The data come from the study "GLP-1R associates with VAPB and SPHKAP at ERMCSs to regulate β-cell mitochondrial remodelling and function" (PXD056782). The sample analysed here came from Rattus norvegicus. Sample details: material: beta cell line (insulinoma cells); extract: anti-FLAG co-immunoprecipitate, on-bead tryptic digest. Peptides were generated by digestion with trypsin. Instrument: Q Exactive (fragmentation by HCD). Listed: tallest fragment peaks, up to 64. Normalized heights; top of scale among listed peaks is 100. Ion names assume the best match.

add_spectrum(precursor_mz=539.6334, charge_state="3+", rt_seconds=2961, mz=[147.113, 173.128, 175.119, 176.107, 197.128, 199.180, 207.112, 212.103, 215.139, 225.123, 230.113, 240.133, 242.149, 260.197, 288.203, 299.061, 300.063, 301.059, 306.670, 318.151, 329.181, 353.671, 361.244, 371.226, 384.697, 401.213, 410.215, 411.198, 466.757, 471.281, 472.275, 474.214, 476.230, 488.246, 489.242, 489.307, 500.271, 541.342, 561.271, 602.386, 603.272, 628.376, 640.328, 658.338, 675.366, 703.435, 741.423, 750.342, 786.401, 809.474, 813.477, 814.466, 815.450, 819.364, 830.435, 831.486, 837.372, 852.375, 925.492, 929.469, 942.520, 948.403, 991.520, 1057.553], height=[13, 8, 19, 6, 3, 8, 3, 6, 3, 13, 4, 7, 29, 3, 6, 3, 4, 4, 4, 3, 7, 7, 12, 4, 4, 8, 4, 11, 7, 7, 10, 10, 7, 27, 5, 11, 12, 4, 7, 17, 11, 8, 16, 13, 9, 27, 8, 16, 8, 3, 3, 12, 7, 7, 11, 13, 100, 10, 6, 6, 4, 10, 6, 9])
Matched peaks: 147.113 = y1 +K, 260.197 = y2 +I, 361.244 = y3 +T, 489.307 = y4 +Q, 602.386 = y5 +L, 703.435 = y6 +T, 831.486 = y7 +Q, 371.226 = b3 +KEL, 500.271 = b4 +E, 658.338 = b6 +GT, 786.401 = b7 +Q, 472.275 = y4-NH3, 813.477 = y7-H2O, 814.466 = y7-NH3, 942.520 = y8-NH3, 240.133 = b2-H2O, 640.328 = b6-H2O, 384.697 = b7-H2O++
Suggested sequence: KELEGTQQTLQTIK (0.99)
Molecular formula: C69H121N19O25; Theoretical neutral mass: 1615.8781 Da; Share of listed intensity explained: 29%; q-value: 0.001; Source protein: Golgin A3 (Golga3, D3ZLD5); Residues: 1312-1325; Taxon: Rattus norvegicus
Looks chimeric with: LQSFDSPER (2+), giving 175.119 = y1, 242.149 = b2, 329.181 = b3, 401.213 = y3, 488.246 = y4, 603.272 = y5, 750.342 = y6, 837.372 = y7